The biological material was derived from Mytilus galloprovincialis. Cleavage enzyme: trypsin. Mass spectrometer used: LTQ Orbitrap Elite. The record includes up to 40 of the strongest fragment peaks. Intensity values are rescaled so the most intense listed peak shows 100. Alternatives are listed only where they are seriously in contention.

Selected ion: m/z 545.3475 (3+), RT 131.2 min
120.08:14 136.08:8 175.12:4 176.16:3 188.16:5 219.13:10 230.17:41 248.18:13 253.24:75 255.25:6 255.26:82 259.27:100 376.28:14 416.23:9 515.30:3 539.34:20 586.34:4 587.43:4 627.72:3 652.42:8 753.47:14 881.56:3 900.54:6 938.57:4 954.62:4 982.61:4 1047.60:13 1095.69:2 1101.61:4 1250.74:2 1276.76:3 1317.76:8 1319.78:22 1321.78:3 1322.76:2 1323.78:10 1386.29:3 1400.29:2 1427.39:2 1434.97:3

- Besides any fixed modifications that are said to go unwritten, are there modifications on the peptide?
  Yes, modified as follows: a TMT 6/10/11-plex tag on the N-terminus, a TMT 6/10/11-plex tag on K1 and a TMT 6/10/11-plex tag on K7.

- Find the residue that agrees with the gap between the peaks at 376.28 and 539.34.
  A difference of 163.06 is observed; it matches tyrosine (Y), residue mass 163.06.

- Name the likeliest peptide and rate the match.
  [+229.1629]-K[+229.1629]FFTLYK[+229.1629], very high, 99%

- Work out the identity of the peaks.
  376.28	y1 +K[+229.1629]
539.34	y2 +Y
652.42	y3 +L
753.47	y4 +T
900.54	y5 +F
1047.60	y6 +F
587.43	b1 +[+229.1629]-K[+229.1629]
881.56	b3 +FF
982.61	b4 +T
1095.69	b5 +L
515.30	y6-H2O++
954.62	a4
120.08	immonium F
136.08	immonium Y
230.17	whole tag

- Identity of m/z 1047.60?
  Peak at m/z 1047.60, assigned y6: the last 6 residues (FFTLYK), charge 1+.